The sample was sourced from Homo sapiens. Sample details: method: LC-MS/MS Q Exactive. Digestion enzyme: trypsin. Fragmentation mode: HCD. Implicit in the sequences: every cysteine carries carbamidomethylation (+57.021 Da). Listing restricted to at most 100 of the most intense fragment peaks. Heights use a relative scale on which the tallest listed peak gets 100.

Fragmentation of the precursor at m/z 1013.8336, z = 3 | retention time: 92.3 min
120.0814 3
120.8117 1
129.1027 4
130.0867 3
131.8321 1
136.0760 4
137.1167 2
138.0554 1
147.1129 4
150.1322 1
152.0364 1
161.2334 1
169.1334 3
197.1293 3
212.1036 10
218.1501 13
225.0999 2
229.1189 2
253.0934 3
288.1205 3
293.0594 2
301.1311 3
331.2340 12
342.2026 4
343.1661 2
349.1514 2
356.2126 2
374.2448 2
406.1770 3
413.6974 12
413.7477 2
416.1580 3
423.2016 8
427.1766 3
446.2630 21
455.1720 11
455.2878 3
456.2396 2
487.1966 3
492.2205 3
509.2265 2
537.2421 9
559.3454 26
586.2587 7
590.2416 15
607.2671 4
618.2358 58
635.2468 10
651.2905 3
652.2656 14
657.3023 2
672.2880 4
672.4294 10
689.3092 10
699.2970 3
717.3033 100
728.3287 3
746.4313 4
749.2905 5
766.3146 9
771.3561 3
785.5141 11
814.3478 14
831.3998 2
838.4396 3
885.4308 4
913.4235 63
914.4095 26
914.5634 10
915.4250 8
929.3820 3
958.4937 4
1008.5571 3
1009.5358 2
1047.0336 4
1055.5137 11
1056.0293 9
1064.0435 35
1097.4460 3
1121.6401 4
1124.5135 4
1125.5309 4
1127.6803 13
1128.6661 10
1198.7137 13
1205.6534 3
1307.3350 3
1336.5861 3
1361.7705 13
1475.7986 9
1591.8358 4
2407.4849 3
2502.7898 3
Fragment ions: y1+ +K at 147.11; y2+ +A at 218.15; y3+ +I at 331.23; y4+ +D at 446.26; y5+ +L at 559.35; y6+ +I at 672.43; y7+ +L at 785.51; y8+ +E at 914.56; y10+ +NV at 1127.68; y11+ +A at 1198.71; y12+ +Y at 1361.77; y13+ +N at 1475.80; y17++ at 958.49; y20++ +PGG at 1064.04; b4+ at 455.17; b5+ +Y at 618.24; b6+ +V at 717.30; b7+ +P at 814.35; b8+ +V at 913.42; b11+ +PGG at 1124.51; y1-H2O+ at 129.10; y1-NH3+ at 130.09; b6-H2O+ at 699.30; a4+ at 427.18; a5+ at 590.24; a6+ at 689.31; a8+ at 885.43; internal-VP-CO at 169.13; internal-VP at 197.13; internal-PGG at 212.10; internal-DH-CO at 225.10; internal-VE at 229.12; internal-DH at 253.09; internal-HY at 301.13; internal-VEL at 342.20; internal-NYA at 349.15; internal-DHY at 416.16; internal-VELI at 455.29; internal-ADHY at 487.20; imm(Y) at 136.08
Call: MADHYVPVPGGPN[Deamidated]NNNYANVELILDIAK [likely, 65%]; or MADHYVPVPGGPNNN[Deamidated]NYANVELILDIAK [long shot, 15%]; or MADHYVPVPGGPNN[Deamidated]NNYANVELILDIAK [long shot, 15%]
The site of the modification is ambiguous.
Protein: Acetyl-CoA carboxylase 1 (ACACA, Q13085) | Organism: Homo sapiens | Measured neutral mass: 3038.479 Da